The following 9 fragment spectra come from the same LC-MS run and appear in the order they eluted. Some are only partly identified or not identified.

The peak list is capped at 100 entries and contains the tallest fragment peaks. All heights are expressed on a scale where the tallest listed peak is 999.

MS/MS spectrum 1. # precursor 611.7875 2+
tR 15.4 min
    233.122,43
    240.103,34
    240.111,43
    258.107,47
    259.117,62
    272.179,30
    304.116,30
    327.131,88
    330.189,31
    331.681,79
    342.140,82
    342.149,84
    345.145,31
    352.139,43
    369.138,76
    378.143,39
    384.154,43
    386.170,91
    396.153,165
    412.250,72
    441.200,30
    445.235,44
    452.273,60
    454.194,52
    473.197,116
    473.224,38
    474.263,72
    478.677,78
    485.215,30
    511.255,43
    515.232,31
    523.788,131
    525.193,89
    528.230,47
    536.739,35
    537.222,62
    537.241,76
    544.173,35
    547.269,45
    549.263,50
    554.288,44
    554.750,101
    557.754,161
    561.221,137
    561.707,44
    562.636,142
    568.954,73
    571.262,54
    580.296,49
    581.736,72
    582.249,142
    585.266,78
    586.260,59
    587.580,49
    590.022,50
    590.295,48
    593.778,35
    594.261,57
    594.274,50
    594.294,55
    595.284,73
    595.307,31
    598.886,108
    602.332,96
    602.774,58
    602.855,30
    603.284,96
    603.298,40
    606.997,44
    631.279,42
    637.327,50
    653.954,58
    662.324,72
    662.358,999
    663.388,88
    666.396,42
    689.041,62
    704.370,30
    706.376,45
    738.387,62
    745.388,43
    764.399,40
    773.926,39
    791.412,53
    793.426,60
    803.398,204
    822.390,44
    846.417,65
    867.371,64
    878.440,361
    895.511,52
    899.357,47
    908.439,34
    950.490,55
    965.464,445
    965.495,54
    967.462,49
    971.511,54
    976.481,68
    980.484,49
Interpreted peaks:
ion	m/z
y5	662.358
y5++	331.681
y6	791.412
y7	878.440
y8	965.464
y9++	547.269
b2	258.107
b3	345.145
b5	561.221
b3-H2O	327.131
b8-H2O	867.371
prec-H2O++	602.774
prec-NH3++	603.284
internal SSE	304.116
Top hit: EQSSEPNIYR
Posterior probability: 95%
Competing matches: none
Intensity explained: 32%
Cleavages seen: 5 of 9
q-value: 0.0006
Measured neutral mass: 1221.560 Da
Specificity: one end was not made by the enzyme

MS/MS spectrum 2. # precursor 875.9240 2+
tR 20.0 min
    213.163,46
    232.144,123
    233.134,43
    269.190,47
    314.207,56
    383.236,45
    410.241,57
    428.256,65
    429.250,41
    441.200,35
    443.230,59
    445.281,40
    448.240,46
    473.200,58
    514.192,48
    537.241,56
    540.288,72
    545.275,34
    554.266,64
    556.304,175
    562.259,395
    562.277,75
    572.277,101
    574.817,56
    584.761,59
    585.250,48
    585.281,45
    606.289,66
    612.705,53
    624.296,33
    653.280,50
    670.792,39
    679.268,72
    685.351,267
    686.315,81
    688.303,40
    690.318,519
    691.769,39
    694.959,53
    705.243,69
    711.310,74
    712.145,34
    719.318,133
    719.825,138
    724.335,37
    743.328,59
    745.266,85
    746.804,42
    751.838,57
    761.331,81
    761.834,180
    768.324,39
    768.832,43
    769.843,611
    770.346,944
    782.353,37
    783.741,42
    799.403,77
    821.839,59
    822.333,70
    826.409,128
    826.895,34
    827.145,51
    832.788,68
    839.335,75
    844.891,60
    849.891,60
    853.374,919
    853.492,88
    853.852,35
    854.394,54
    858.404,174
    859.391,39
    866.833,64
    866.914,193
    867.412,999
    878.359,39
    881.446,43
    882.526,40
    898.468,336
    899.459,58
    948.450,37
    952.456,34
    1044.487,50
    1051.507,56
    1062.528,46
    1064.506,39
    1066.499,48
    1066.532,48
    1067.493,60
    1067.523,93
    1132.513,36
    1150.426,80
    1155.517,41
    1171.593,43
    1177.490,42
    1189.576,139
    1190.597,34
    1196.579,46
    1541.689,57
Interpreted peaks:
ion	m/z
y2	232.144
y5	562.259
y6	690.318
y7	853.374
y8	952.456
y9	1066.499
y12++	719.318
y13++	769.843
b2	213.163
b3	314.207
b4	428.256
b5	556.304
b6	685.351
b7	799.403
b8	898.468
b10	1189.576
y13-NH3++	761.331
b4-H2O	410.241
b7-NH3	782.353
b8-NH3	881.446
b9-NH3	1044.487
b10-H2O	1171.593
prec-H2O++	866.914
prec-NH3++	867.412
internal TNQE	473.200
y12++ 13C	719.825
y13++ 13C	770.346
y9 13C	1067.493
Top hit: VITNQENVYQN(+0.98)NTGR
Posterior probability: 50%
Competing matches: VITNQENVYQNN(+0.98)TGR [45%]
Measured neutral mass: 1749.833 Da

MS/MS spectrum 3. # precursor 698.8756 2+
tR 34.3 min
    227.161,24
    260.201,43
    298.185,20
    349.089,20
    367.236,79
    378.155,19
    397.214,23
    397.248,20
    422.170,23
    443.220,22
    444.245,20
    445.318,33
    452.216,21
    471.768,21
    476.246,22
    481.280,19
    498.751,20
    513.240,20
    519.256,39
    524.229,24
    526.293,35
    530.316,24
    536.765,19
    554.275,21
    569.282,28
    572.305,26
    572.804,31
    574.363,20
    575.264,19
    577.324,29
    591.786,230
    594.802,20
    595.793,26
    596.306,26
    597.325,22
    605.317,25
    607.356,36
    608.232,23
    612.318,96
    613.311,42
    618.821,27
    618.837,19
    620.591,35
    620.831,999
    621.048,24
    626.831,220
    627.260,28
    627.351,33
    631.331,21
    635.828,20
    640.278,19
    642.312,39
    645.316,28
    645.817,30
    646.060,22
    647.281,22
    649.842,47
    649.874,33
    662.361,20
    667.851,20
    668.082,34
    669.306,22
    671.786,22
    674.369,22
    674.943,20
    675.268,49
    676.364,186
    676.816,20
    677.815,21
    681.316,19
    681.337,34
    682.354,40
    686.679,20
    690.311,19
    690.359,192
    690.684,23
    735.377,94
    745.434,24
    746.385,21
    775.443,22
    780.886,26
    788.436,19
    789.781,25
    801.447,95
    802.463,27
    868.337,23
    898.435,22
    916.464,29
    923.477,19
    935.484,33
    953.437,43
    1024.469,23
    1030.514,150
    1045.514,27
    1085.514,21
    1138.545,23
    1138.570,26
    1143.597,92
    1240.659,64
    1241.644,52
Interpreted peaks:
ion	m/z
y2	260.201
y8	801.447
y9	916.464
y10	1030.514
y11	1143.597
y11++	572.305
y12	1240.659
y12++	620.831
b3	367.236
b4	481.280
b5	596.306
b9	953.437
b10	1024.469
y12-NH3++	612.318
prec-NH3++	690.359
y11++ 13C	572.804
Top hit: (+57.02)-VPINDGNGEAILK
Posterior probability: 90%
Competing matches: none
Intensity explained: 42%
Cleavages seen: 8 of 12
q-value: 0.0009
Measured neutral mass: 1395.737 Da

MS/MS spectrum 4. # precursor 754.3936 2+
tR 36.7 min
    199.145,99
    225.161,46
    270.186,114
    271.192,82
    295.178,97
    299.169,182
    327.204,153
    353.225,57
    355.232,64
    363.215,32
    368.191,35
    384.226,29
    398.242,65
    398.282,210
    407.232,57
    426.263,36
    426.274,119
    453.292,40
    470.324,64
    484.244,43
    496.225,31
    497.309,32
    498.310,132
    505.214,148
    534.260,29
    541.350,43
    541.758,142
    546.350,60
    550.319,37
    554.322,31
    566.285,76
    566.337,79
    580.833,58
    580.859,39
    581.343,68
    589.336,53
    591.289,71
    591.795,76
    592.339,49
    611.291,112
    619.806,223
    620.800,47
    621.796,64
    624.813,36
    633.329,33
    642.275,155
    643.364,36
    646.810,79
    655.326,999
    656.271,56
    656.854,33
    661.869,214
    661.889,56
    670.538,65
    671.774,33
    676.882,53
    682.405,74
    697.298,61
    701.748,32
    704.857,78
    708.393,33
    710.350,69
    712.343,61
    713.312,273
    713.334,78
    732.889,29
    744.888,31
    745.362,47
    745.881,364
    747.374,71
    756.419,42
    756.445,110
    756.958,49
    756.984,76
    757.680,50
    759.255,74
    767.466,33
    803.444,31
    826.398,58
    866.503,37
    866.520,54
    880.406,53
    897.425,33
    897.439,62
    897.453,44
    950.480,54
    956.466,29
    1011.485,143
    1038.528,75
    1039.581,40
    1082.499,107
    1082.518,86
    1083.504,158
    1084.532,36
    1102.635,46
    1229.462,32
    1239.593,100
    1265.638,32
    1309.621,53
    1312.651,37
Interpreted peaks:
ion	m/z
y3	505.214
y4	642.275
y5	713.312
y6	826.398
y7	897.439
y8	1011.485
y9	1082.518
y9++	541.758
y10++	591.289
y11++	619.806
y12	1309.621
y12++	655.326
y13++	704.857
b2	199.145
b3	270.186
b4	327.204
b5	426.274
b6	497.309
b10	866.503
y11-NH3++	611.291
y12-NH3++	646.810
prec-NH3++	745.881
internal NAL	299.169
y10++ 13C	591.795
Top hit: VVAGVANALAHWYH
Posterior probability: 75%
Competing matches: another sequence or form [25%]
Measured neutral mass: 1506.773 Da

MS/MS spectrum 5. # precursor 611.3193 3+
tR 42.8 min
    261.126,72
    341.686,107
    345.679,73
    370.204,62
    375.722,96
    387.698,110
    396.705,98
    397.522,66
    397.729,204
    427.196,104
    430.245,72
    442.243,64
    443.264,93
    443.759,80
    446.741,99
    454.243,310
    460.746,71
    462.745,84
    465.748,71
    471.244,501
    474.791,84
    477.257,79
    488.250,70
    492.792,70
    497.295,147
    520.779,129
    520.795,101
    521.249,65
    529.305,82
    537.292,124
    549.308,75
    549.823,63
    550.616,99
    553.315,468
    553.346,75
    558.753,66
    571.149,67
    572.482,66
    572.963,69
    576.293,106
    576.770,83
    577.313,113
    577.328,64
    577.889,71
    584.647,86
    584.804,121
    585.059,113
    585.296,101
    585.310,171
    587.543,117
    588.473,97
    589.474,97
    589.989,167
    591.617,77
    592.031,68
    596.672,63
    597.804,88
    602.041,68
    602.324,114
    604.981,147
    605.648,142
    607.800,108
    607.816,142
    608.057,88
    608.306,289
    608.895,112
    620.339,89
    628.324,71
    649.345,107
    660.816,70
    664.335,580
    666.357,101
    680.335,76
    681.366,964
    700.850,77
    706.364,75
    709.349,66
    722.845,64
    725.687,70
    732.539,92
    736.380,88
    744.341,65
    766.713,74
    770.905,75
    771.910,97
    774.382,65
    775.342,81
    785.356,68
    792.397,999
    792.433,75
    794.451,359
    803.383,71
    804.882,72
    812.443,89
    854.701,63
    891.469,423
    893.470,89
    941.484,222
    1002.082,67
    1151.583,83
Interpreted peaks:
ion	m/z
y4	577.313
y5	664.335
y6	792.397
y6++	396.705
y7	891.469
y9	1151.583
y9++	576.293
b4	454.243
b5	553.315
b6	681.366
b7	794.451
b7++	397.729
b8	941.484
b8++	471.244
b9++	520.779
b10++	584.804
b11++	628.324
y6-H2O	774.382
y6-H2O++	387.698
prec-CH4SO+++	589.989
prec-NH3+++	605.648
internal LM(+15.99)	261.126
internal VQLM(+15.99)	488.250
b10++ 13C	585.310
Top hit: RAPEVQLM(+15.99)VQSSW(+15.99)LR
Posterior probability: 70%
Competing matches: another sequence or form [30%]
Measured neutral mass: 1830.936 Da

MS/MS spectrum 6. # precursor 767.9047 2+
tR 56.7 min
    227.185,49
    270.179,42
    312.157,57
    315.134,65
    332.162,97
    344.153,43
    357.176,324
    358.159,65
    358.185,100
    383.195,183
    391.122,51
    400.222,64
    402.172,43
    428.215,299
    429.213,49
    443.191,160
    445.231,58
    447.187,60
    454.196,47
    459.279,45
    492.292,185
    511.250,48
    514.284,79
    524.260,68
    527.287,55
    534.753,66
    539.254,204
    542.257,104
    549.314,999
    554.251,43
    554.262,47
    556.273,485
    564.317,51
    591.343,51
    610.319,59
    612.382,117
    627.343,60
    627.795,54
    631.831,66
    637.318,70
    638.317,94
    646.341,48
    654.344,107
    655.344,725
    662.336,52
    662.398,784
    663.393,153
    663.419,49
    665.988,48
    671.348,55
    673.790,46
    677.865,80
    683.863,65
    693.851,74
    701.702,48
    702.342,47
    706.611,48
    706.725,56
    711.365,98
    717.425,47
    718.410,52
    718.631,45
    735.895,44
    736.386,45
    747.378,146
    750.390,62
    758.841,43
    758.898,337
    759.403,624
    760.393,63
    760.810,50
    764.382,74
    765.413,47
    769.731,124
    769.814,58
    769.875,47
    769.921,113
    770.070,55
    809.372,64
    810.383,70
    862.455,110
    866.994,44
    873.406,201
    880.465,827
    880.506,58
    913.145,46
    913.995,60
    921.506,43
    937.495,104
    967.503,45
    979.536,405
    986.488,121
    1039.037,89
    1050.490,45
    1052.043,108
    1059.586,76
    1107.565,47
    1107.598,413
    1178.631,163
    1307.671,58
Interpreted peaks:
ion	m/z
y4	492.292
y5	549.314
y6	662.398
y7	880.465
y8	979.536
y9	1107.598
y10	1178.631
y11	1307.671
y11++	654.344
y12++	711.365
b3	357.176
b4	428.215
b5	556.273
b6	655.344
b7	873.406
b8	986.488
b6-NH3	638.317
a4	400.222
a6	627.343
prec-H2O++	758.898
internal W(+31.99)I	332.162
internal NEAQ	443.191
Top hit: INEAQVW(+31.99)IGGFIR
Posterior probability: 90%
Competing matches: none
Intensity explained: 55%
Cleavages seen: 9 of 12
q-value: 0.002
Measured neutral mass: 1533.795 Da

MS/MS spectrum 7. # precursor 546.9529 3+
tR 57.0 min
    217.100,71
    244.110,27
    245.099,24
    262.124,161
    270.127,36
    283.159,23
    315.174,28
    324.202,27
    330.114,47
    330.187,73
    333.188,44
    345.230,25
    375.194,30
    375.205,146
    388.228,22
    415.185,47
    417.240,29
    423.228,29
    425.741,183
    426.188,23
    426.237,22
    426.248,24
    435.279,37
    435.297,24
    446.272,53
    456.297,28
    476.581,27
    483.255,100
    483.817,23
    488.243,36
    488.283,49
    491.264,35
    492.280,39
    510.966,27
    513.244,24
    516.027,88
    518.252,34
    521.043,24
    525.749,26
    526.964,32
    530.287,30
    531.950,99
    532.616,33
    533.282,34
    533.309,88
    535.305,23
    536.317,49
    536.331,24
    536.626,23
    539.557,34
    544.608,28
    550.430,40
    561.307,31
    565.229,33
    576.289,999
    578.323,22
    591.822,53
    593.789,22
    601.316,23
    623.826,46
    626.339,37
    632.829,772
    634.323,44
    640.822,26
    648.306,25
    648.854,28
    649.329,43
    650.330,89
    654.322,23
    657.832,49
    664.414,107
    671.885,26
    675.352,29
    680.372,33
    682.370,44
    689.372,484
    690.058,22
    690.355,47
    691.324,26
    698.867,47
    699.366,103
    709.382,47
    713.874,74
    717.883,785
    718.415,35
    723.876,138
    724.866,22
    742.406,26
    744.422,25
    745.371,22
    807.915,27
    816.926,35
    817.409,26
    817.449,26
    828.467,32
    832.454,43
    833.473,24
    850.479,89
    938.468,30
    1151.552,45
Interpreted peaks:
ion	m/z
y4	536.317
y5	664.414
y7	850.479
y7++	425.741
y8++	483.255
y10++	576.289
y11++	632.829
y12++	689.372
y13++	717.883
b3	375.205
b4	488.283
y6-H2O++	388.228
y11-H2O++	623.826
y12-H2O++	680.372
b2-H2O	244.110
b11-H2O++	593.789
internal LGED	415.185
Top hit: (+57.02)-FGLLGEDGEKTFLR
Posterior probability: 85%
Competing matches: another sequence or form [15%]
Intensity explained: 55%
Cleavages seen: 8 of 13
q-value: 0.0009
Measured neutral mass: 1637.837 Da

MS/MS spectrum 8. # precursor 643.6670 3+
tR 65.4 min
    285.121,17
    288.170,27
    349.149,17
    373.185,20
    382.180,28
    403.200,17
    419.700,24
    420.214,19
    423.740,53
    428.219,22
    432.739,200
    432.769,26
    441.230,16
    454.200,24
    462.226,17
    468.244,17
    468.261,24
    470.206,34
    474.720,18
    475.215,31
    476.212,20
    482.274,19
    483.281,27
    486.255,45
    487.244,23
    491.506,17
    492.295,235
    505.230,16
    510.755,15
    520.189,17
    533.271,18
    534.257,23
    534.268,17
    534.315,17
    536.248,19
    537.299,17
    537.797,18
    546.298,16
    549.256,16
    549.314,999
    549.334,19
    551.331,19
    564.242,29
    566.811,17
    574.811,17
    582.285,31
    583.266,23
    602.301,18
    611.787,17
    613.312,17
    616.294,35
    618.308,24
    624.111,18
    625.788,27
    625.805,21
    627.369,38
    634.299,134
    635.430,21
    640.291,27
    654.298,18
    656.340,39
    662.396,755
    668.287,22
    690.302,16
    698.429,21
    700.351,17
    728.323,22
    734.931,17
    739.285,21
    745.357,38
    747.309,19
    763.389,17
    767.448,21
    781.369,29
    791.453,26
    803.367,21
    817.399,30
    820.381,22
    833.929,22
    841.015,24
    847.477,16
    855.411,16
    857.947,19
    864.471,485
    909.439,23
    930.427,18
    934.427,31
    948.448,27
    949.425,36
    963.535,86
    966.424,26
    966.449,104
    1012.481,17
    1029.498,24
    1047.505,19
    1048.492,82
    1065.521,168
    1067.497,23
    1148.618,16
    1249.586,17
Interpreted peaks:
ion	m/z
y4	492.295
y5	549.314
y6	662.396
y7	864.471
y7++	432.739
y8	963.535
y8++	482.274
y9++	546.298
y10	1148.618
y10++	574.811
y11++	656.340
b6	618.308
b7	781.369
b9	966.449
b10	1065.521
b5-H2O	486.255
b8-H2O	820.381
b9-H2O	948.448
b9-NH3	949.425
b10-H2O	1047.505
b10-NH3	1048.492
b11-H2O	1249.586
internal YGQ	349.149
internal W(+15.99)IG	373.185
Top hit: LSTTTNYGQVW(+15.99)IGGFIR
Posterior probability: 90%
Competing matches: none
Intensity explained: 66%
Cleavages seen: 8 of 16
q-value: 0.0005
Measured neutral mass: 1927.979 Da

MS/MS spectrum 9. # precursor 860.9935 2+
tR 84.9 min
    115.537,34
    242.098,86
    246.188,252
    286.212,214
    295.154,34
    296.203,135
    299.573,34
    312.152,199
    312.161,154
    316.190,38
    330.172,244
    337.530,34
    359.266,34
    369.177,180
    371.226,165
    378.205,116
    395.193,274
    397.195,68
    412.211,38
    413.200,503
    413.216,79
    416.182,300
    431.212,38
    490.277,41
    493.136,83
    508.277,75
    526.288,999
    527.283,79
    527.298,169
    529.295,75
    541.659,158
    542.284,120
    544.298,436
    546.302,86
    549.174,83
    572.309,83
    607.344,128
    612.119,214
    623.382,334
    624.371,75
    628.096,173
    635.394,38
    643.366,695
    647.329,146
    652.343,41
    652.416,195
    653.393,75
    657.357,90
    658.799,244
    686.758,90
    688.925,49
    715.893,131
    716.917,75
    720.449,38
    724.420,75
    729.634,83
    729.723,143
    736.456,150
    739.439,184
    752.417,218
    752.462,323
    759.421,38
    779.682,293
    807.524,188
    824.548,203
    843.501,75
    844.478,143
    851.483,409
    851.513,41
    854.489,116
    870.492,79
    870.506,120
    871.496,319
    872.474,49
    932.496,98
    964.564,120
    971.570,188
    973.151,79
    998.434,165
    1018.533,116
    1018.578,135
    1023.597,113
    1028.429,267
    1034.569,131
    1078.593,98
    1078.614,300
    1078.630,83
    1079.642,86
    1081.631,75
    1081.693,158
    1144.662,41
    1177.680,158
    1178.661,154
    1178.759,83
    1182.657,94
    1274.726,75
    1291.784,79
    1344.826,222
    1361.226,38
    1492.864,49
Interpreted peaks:
ion	m/z
y3	359.266
y5	623.382
y6	752.417
y7	851.483
y8	964.564
y9	1078.614
y10	1177.680
y13	1492.864
b3	330.172
b4	431.212
b5	544.298
b6	643.366
b8	870.492
b3-H2O	312.152
b4-H2O	413.200
b5-H2O	526.288
internal TYI	378.205
Top hit: (+27.99)-TVTTLVNLVETYIVK
Posterior probability: 85%
Competing matches: another sequence or form [15%]
Intensity explained: 33%
Cleavages seen: 10 of 14
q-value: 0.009
Measured neutral mass: 1719.972 Da

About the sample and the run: Derived from Bos taurus. The sample: material: feces; setting: rewilded free-ranging herd, forest and coastal foraging; extract: microbial cell protein, in-gel tryptic digest. For digestion, trypsin was used. Acquired on timsTOF Pro.